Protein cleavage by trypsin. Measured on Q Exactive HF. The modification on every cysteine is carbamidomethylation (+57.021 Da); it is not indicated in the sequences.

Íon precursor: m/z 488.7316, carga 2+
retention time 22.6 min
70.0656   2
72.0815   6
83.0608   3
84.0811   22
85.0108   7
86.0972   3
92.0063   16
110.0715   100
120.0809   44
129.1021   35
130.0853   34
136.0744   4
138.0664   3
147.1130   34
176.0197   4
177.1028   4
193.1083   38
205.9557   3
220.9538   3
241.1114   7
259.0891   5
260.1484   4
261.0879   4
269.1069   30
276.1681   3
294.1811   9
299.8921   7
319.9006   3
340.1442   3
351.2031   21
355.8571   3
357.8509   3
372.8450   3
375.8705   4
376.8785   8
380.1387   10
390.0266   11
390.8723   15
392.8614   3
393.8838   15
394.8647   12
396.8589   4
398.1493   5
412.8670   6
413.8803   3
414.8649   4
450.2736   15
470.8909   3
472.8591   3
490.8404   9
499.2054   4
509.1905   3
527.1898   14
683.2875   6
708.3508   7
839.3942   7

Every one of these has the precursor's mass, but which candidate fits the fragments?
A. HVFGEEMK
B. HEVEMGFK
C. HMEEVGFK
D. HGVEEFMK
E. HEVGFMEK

C fits best. Ion matches (b and y): 2 for A, 5 for B, 10 for C, 2 for D and 2 for E.

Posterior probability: 0.99
Explained peaks: {"imm V": 72.0815, "imm K-NH3": 84.0811, "imm H": 110.0715, "imm F": 120.0809, "y1-H2O": 129.1021, "y1-NH3": 130.0853, "y1": 147.1130, "a2": 241.1114, "b2": 269.1069, "y2": 294.1811, "y3": 351.2031, "b3-H2O": 380.1387, "b3": 398.1493, "y4": 450.2736, "b4": 527.1898, "b6": 683.2875, "y6": 708.3508, "y7": 839.3942}